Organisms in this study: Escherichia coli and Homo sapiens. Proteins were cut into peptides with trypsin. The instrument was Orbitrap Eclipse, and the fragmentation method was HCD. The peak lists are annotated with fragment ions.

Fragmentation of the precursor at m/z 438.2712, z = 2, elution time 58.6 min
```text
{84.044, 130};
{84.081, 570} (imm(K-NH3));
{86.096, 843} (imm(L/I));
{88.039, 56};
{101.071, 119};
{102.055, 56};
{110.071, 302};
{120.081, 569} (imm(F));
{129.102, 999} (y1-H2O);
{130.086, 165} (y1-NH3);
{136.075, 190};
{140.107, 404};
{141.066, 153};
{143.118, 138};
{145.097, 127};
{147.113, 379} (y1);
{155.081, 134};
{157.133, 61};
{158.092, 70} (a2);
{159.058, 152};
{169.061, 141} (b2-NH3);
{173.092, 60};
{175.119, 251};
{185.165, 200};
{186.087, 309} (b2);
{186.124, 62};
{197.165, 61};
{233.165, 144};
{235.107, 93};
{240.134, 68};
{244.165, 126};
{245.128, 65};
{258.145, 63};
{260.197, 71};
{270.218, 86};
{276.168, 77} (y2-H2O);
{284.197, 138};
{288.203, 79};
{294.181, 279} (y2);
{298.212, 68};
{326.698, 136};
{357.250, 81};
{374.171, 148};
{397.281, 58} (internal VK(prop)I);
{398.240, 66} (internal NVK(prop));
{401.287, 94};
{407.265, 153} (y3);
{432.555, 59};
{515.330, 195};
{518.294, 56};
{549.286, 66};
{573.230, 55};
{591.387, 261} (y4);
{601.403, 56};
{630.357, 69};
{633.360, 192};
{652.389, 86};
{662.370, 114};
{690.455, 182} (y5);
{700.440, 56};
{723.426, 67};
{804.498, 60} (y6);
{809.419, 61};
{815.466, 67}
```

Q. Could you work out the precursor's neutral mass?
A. That works out to 874.528 Da: (m/z − 1.00728) × 2.

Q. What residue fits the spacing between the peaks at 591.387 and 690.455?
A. Gap of 99.068 observed, consistent with residue mass 99.068 for valine (V).

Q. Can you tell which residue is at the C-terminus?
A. The residue is lysine (K).

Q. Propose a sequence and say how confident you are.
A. ANVK(prop)IFK
Conf.: high, 90%

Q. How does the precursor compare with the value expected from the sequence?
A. With a calculated m/z of 438.2711, the error comes to +0.2 ppm.

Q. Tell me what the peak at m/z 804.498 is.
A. The ion y6 gives the peak at m/z 804.498; it corresponds to the last 6 residues (NVKIFK), charge 1+.

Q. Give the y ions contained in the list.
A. y1, y2, y3, y4, y5 and y6.